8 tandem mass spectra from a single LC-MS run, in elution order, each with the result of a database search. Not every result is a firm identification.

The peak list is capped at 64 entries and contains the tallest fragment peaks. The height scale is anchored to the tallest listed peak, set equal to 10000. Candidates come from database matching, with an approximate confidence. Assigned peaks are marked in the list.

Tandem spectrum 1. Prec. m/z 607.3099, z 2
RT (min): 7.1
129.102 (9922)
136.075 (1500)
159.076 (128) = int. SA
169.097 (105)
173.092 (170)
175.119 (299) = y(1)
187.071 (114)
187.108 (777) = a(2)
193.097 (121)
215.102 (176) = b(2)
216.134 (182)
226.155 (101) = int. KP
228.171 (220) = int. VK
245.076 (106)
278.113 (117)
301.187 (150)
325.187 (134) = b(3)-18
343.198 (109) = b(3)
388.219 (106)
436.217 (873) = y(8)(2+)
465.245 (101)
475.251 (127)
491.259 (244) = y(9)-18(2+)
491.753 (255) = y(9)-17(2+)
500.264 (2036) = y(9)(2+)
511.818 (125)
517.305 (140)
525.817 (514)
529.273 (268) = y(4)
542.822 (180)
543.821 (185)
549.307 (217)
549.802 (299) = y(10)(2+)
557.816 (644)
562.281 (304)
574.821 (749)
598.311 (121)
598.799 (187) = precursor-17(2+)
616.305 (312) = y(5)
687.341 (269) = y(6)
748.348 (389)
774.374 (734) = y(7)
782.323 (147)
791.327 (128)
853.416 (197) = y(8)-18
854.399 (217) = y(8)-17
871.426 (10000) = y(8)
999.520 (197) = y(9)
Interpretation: DVKPSASPQER
Probability correct: 99%
Modifications: none
Theoretical neutral mass: 1212.6099 Da
Precursor mass error: -3.8 ppm
Bonds covered: 8 of 10
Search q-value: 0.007
From protein: Serine/arginine repetitive matrix protein 2 (SRRM2, Q9UQ35)
Protein's organism: Homo sapiens
Order not shown by the fragments: P8-E10

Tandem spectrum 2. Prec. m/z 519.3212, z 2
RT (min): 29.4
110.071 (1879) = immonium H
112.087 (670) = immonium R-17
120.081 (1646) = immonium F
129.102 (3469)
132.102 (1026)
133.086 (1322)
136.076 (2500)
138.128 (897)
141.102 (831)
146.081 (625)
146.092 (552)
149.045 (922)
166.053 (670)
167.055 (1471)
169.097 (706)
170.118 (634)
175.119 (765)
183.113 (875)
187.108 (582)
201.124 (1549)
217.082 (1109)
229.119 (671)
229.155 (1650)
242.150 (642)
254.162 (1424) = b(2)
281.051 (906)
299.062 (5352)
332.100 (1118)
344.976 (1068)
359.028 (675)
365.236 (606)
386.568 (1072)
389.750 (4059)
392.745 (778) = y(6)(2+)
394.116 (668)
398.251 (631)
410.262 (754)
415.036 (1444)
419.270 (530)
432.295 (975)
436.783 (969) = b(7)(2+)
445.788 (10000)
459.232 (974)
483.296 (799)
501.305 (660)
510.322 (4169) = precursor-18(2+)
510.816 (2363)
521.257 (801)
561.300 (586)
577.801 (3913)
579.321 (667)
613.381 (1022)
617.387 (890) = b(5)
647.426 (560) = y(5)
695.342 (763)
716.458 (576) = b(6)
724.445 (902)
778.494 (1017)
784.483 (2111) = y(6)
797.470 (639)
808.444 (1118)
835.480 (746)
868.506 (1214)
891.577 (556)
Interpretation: PRHIIVRF
Probability correct: 80%
Close rivals: something else - 20%

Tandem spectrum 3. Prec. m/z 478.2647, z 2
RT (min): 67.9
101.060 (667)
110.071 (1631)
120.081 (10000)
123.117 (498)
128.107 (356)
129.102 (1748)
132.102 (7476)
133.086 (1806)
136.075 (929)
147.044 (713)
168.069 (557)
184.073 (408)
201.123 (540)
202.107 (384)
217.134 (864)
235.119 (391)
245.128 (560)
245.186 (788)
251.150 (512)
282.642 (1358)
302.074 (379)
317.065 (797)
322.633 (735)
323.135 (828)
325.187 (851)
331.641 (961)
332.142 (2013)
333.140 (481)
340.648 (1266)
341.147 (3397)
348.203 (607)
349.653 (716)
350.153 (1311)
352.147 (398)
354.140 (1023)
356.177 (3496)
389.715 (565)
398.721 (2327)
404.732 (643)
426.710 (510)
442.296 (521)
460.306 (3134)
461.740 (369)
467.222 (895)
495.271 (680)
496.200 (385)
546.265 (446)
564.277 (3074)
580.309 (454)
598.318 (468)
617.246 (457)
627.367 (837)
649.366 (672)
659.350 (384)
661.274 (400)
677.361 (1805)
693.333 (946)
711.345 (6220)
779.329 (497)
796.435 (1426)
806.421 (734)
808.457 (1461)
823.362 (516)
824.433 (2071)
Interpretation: unassigned

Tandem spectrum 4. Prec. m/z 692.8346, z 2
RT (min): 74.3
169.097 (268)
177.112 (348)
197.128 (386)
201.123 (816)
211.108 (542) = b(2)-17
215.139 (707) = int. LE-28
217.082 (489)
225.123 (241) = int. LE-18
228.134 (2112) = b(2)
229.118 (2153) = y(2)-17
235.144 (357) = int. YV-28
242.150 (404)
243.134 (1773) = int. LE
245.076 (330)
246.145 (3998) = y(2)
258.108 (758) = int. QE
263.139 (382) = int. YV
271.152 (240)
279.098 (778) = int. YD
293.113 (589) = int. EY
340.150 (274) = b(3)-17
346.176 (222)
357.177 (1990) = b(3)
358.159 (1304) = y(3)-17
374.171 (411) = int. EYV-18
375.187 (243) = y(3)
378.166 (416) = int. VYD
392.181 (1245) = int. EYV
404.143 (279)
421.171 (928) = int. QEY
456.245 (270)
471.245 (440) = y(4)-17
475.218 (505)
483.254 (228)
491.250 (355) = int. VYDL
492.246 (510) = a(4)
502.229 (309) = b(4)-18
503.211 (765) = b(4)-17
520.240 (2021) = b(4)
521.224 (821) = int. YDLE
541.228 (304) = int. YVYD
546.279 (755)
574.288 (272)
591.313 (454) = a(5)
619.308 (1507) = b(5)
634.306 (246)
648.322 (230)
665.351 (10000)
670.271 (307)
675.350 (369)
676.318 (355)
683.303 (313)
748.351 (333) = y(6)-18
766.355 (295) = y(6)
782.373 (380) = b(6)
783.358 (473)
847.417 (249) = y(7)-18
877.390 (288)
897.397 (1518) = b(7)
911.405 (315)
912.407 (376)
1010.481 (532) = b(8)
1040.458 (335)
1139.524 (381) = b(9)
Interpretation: VQEYVYDLELN
Probability correct: 99%
Modifications: none
Theoretical neutral mass: 1383.6558 Da
Precursor mass error: -0.8 ppm
Bonds covered: 8 of 10
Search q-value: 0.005
Order not shown by the fragments: V1-Q2, L10-N11

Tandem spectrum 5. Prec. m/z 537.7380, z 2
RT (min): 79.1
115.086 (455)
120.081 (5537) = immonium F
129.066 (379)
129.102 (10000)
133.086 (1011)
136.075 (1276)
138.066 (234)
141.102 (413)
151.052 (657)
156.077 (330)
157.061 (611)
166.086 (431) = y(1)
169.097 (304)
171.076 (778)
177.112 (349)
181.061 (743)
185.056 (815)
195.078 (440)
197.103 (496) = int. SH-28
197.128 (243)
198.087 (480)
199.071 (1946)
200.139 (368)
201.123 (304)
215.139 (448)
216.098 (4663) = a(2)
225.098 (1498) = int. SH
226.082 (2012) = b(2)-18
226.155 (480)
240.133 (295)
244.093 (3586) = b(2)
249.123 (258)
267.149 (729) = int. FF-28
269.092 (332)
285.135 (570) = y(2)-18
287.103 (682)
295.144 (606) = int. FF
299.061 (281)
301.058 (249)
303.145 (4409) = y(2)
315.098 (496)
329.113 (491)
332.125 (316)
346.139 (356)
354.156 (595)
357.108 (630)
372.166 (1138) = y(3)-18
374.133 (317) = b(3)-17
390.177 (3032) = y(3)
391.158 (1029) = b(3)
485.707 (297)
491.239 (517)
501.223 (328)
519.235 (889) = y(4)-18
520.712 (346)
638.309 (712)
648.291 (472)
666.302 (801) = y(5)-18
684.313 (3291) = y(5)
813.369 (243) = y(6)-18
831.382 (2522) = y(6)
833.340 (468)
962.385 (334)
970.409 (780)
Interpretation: NEFFFSHF
Probability correct: 55%
Close rivals: QDFFFSHF - 30%; something else - 15%

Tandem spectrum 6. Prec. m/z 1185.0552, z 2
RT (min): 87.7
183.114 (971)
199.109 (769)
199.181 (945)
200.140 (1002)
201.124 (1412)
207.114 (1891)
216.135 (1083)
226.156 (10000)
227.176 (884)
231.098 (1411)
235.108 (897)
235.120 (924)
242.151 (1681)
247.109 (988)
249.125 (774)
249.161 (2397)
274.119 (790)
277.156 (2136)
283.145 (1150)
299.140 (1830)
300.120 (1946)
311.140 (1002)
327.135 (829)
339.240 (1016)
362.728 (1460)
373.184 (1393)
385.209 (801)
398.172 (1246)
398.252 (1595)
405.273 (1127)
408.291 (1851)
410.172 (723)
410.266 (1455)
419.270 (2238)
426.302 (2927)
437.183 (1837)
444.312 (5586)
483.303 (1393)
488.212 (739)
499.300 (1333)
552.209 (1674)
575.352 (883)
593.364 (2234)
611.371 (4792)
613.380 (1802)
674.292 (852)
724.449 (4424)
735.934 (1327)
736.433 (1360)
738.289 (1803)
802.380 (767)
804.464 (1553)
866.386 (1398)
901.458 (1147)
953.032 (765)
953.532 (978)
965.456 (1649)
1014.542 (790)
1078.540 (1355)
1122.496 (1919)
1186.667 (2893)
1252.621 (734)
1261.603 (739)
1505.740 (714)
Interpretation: unassigned

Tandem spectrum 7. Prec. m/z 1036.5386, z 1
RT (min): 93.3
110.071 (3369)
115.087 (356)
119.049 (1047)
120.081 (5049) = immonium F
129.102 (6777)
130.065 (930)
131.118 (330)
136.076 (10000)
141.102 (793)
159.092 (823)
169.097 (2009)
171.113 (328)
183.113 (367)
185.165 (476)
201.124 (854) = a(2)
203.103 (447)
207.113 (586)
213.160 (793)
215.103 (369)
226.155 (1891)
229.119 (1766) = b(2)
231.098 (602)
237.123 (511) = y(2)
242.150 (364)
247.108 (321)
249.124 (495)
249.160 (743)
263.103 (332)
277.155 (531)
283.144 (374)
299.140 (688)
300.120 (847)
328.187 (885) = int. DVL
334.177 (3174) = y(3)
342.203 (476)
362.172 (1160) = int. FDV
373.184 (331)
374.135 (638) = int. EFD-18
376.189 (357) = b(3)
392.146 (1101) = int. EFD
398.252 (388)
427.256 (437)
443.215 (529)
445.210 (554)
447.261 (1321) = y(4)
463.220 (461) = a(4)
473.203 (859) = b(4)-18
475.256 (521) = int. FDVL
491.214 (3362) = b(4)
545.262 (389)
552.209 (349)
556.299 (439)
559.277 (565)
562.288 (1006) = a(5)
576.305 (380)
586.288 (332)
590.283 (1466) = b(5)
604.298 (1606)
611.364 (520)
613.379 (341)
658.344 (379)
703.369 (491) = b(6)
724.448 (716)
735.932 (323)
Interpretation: VEFDVLPAF
Probability correct: 95%
Modifications: none
Theoretical neutral mass: 1035.5277 Da
Precursor mass error: +3.5 ppm
Bonds covered: 6 of 8
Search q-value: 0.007
From protein: 2'-5'-oligoadenylate synthase 1 (OAS1, P00973)
Protein's organism: Homo sapiens
Order not shown by the fragments: V1-E2, A8-F9

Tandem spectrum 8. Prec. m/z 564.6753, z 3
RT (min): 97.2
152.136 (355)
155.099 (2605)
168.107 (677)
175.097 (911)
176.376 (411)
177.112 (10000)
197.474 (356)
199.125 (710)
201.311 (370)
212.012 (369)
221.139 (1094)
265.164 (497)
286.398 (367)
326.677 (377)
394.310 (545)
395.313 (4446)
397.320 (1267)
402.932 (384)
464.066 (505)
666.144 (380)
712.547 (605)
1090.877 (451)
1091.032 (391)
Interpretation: no reliable match

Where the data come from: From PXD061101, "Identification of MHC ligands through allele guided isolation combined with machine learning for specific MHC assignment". Sample: Homo sapiens. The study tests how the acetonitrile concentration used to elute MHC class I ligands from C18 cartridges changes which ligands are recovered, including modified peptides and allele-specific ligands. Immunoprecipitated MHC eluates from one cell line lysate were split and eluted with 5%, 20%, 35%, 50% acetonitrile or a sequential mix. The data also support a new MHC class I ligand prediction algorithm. The sample: strain: LP-1; material: cell line MHC class I immunopeptides; extract: 35% acetonitrile C18 elution. The peptides were not produced by a protease digestion step. Tandem mass spectra were obtained on Q Exactive by means of HCD fragmentation.